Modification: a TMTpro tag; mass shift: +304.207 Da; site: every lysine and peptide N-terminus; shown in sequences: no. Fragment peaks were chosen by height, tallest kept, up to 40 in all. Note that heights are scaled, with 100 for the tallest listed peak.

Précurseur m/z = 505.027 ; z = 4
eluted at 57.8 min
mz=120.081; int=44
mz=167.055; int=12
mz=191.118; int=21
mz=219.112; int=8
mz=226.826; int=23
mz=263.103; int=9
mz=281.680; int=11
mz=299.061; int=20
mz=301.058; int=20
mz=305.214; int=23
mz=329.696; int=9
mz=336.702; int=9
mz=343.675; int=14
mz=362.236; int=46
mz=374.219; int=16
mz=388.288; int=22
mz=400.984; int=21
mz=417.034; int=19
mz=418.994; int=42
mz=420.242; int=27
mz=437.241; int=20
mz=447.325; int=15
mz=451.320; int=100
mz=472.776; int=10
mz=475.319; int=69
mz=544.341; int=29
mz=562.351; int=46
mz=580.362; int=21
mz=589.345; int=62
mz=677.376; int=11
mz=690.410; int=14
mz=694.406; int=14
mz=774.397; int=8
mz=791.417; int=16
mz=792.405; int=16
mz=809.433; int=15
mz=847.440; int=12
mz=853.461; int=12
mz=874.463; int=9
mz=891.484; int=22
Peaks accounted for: {"y1 +K": 451.320, "y2 +E": 580.362, "y3 +N": 694.406, "y4 +D": 809.433, "b1 +G": 362.236, "b2 +L": 475.319, "b3 +S": 562.351, "b4 +Q": 690.410, "b7 +GSG": 891.484, "y2-H2O++": 281.680, "y3-NH3": 677.376, "y4-H2O": 791.417, "y4-NH3": 792.405, "b3-H2O": 544.341, "b7-NH3": 874.463, "a2": 447.325, "internal AF-CO": 191.118, "internal AF": 219.112, "internal FD": 263.103, "immonium F": 120.081, "intact tag": 305.214}
Leading candidate: GLSQGSGVAFDNEK (confidence 99%)
Modifications: only the fixed ones; Monoisotopic mass: 2016.0773 Da; Explained intensity: 60%; Bonds covered: 9 of 13; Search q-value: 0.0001; Neutral mass: 2016.079 Da; Order not fixed by the main ion series: G5-G7, V8-F10

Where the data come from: Proteolysis was carried out with trypsin. The instrument used was Orbitrap Fusion Lumos.